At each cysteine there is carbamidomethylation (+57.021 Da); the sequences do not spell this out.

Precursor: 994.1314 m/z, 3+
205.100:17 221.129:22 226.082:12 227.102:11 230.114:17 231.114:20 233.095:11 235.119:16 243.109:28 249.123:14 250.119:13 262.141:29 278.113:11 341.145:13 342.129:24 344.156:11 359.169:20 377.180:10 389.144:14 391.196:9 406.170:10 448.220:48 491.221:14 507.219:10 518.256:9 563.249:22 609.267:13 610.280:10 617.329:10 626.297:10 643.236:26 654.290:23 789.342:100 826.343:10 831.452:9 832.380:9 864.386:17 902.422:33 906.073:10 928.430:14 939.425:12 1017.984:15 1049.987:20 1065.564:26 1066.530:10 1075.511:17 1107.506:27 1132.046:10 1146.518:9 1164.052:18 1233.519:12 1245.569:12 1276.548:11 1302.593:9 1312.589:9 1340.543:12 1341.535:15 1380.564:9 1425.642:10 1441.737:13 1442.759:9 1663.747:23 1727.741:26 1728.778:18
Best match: FTQNYLDGSVKPHLM(ox)SEDIPEDWDK
Assignment confidence: 99%
Modifications: oxidation on M15; Calculated mass: 2979.3597 Da; Mass error: +4.3 ppm; Share of listed intensity explained: 71%; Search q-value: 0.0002; Residues whose order the peaks leave open: F1-T2, S9-V10, P12-L14, S16-D18, P20-E21, D24-K25
Matched peaks:
205.100 17 ?
221.129 22 a2
226.082 12 ?
227.102 11 int(PE)
230.114 17 int(TQ)
231.114 20 b2-H2O
233.095 11 ?
235.119 16 int(PH)
243.109 28 int(QN)
249.123 14 b2
250.119 13 int(NY-CO)
262.141 29 y2
278.113 11 int(NY)
341.145 13 ?
342.129 24 int(PED)
344.156 11 int(TQN)
359.169 20 b3-H2O
377.180 10 b3
389.144 14 ?
391.196 9 int(NYL)
406.170 10 int(QNY)
448.220 48 y3
491.221 14 b4
507.219 10 int(TQNY)
518.256 9 ?
563.249 22 y4
609.267 13 ?
610.280 10 ?
617.329 10 ?
626.297 10 a5
643.236 26 int(PEDWD)
654.290 23 b5
789.342 100 y6
826.343 10 ?
831.452 9 ?
832.380 9 y14-CH4SO(2+)
864.386 17 y14(2+)
902.422 33 y7
906.073 10 ?
928.430 14 y15(2+)
939.425 12 b8
1017.984 15 ?
1049.987 20 y18(2+)
1065.564 26 ?
1066.530 10 ?
1075.511 17 y19-CH4SO(2+)
1107.506 27 y19(2+)
1132.046 10 y20-CH4SO(2+)
1146.518 9 ?
1164.052 18 y20(2+)
1233.519 12 y10
1245.569 12 y21(2+)
1276.548 11 ?
1302.593 9 y22(2+)
1312.589 9 ?
1340.543 12 ?
1341.535 15 ?
1380.564 9 y11
1425.642 10 ?
1441.737 13 ?
1442.759 9 ?
1663.747 23 ?
1727.741 26 y14
1728.778 18 ?

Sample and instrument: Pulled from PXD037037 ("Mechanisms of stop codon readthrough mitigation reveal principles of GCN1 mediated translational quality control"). The study's record names Caenorhabditis elegans and Homo sapiens. The proteins were cleaved with trypsin. Peptides were fragmented with HCD and the spectra were recorded on Q Exactive HF.